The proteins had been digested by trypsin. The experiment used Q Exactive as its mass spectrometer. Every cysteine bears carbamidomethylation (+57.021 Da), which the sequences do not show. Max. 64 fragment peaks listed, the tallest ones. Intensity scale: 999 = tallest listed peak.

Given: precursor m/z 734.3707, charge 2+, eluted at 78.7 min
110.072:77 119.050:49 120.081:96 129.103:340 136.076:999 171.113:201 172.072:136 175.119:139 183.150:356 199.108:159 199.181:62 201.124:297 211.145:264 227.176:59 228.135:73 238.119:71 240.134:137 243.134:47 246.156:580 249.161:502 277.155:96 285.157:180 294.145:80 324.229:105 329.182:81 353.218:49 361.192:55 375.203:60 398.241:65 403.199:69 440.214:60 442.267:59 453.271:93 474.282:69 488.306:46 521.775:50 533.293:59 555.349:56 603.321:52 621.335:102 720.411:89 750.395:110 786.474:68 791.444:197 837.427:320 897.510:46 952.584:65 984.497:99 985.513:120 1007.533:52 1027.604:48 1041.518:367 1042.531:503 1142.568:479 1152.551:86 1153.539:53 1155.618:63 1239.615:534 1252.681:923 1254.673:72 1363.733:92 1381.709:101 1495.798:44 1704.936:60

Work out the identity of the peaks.
175.119: y1
474.282: y3
603.321: y4
750.395: y5
837.427: y6
984.497: y7
1041.518: y8
1142.568: y9
1239.615: y10
201.124: a2
403.199: internal PTGF
120.081: imm. F

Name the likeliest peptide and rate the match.
DLPTGFSFELWR (99%)
Likely also present: YLGNLLLAEKIPIIEPIGGHAVFLDAR, charge 4, m/z 733.93; its peaks: y2 246.156, b2 277.155, y5 621.335, y7 791.444, y12 1252.681, y16 1704.936